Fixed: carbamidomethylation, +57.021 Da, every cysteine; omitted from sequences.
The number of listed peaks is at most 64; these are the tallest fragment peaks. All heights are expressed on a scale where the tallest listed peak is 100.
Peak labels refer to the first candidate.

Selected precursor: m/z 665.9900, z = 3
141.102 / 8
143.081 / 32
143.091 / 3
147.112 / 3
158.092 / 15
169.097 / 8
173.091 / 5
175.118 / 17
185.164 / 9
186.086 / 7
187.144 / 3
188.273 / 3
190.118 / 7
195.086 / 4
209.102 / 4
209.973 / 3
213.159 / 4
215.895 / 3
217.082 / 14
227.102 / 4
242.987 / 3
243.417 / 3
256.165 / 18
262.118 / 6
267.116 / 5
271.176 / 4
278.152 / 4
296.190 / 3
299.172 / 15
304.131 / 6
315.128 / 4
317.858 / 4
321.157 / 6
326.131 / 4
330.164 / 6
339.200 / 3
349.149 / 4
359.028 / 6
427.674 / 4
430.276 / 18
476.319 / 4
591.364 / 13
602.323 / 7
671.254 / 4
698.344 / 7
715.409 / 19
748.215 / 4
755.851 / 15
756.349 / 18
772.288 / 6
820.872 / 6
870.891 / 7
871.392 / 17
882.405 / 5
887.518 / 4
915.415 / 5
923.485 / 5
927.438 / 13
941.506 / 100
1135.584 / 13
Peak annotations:
* 175.118 = y1
* 430.276 = y4
* 602.323 = y6
* 715.409 = y7
* 941.506 = y9
* 1135.584 = y11
* 755.851 = y14^2
* 870.891 = y16^2
* 927.438 = y17^2
* 143.081 = b1
* 256.165 = b2
* 158.092 = y1-NH3
* 923.485 = y9-H2O
* 339.200 = b3-H2O
* 195.086 = GH internal
* 227.102 = PE internal
* 756.349 = y14^2+i
Sequence: (+43.01)-VLTEDEMGHPEIGDAIAR (90%)
Mods: carbamylation on the N-terminus; Formula: C83H134N24O31S; Calculated mass: 1994.9368 Da; Intensity explained: 56%; Bonds covered: 9 of 17; From protein: Farnesyl pyrophosphate synthase (FDPS, P14324); Protein positions: 93-110; Protein's organism: Homo sapiens; Order not fixed by the main ion series: T3-E4, D5-M7, G8-H9, P10-E11, G13-D14, A15-A17

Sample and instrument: Species of origin: Homo sapiens. The sample: material: cultured cells; fraction: HILIC fraction 9. Enzyme: trypsin. The peptide ions were fragmented by HCD.